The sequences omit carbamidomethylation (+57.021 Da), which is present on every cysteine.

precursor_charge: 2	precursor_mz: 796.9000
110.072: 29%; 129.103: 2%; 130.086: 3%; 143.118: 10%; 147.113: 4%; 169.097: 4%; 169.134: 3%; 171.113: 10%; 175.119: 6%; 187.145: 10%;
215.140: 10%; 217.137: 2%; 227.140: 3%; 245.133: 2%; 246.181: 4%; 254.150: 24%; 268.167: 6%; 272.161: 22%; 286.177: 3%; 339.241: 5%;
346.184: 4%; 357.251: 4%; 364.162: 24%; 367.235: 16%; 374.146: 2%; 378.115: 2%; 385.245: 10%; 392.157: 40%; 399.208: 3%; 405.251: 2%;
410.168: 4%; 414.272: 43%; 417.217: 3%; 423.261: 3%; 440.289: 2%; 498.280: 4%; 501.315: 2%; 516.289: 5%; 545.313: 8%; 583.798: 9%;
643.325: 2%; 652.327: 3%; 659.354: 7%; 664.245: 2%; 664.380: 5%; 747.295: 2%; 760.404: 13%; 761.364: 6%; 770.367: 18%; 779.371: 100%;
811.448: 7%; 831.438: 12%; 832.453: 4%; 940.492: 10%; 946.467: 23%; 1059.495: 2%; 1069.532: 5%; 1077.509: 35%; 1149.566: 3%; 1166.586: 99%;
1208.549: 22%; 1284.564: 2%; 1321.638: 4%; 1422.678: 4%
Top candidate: AVTLMMDATNMPAVK (99%)
Calculated mass: 1591.7772 Da
Protein: Squalene synthase (FDFT1, P37268)
Residues: 321-335
Species: Homo sapiens
Precursor neutral mass: 1591.785 Da
Order not fixed by the main ion series: A1-V2, P12-A13
Explained peaks: 129.10 = y1-H2O; 130.09 = y1-NH3; 143.12 = a2; 147.11 = y1; 171.11 = b2; 246.18 = y2; 254.15 = b3-H2O; 268.17 = int(PAV); 272.16 = b3; 357.25 = a4; 367.24 = b4-H2O; 378.12 = int(MMD); 385.25 = b4; 399.21 = int(MPAV); 414.27 = y4; 498.28 = b5-H2O; 516.29 = b5; 545.31 = y5; 659.35 = y6; 760.40 = y7; 831.44 = y8; 946.47 = y9; 1059.50 = y10-H2O; 1077.51 = y10; 1208.55 = y11; 1321.64 = y12; 1422.68 = y13

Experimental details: The sample was sourced from Homo sapiens. Fragment ions were generated by HCD.